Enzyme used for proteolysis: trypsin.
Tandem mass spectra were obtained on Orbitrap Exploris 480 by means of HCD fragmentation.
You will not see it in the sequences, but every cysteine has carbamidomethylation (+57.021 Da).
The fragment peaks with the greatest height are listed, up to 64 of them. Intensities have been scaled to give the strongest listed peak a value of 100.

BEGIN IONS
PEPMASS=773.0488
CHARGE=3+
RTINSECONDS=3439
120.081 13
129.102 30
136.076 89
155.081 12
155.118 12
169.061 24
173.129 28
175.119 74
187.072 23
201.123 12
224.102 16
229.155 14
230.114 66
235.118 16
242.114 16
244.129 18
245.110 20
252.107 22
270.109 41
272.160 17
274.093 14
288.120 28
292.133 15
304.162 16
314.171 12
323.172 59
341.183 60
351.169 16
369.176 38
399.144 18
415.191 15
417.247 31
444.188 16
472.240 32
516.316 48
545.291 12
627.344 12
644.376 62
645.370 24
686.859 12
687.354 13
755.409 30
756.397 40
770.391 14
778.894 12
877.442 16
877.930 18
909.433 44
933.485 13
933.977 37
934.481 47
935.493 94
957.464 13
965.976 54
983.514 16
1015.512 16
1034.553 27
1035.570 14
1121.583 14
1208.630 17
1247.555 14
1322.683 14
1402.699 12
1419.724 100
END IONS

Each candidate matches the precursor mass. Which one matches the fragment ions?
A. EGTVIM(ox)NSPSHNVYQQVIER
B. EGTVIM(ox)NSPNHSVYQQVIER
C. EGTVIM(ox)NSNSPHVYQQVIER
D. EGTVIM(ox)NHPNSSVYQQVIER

Choose D, EGTVIM(ox)NHPNSSVYQQVIER. Counting the matched b and y ions gives 14 for A, 15 for B, 13 for C and 17 for D.

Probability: 99%
What each peak is: 136.076: imm Y, 169.061: b2-H2O, 173.129: int TV-CO, 175.119: y1, 187.072: b2, 201.123: int TV, 235.118: int HP, 270.109: b3-H2O, 288.120: b3, 304.162: y2, 369.176: b4-H2O, 399.144: int M(ox)NH, 417.247: y3, 516.316: y4, 627.344: y5-NH3, 644.376: y5, 755.409: y6-NH3, 770.391: y13-NH3++, 778.894: y13++, 877.442: y15-CH4SO++, 909.433: y15++, 933.977: y16-CH4SO++, 934.481: y16-CH4SO++ isotope, 935.493: y7, 957.464: y16-NH3++, 965.976: y16++, 983.514: y17-CH4SO++, 1015.512: y17++, 1034.553: y8, 1121.583: y9, 1208.630: y10, 1322.683: y11, 1402.699: y12-NH3, 1419.724: y12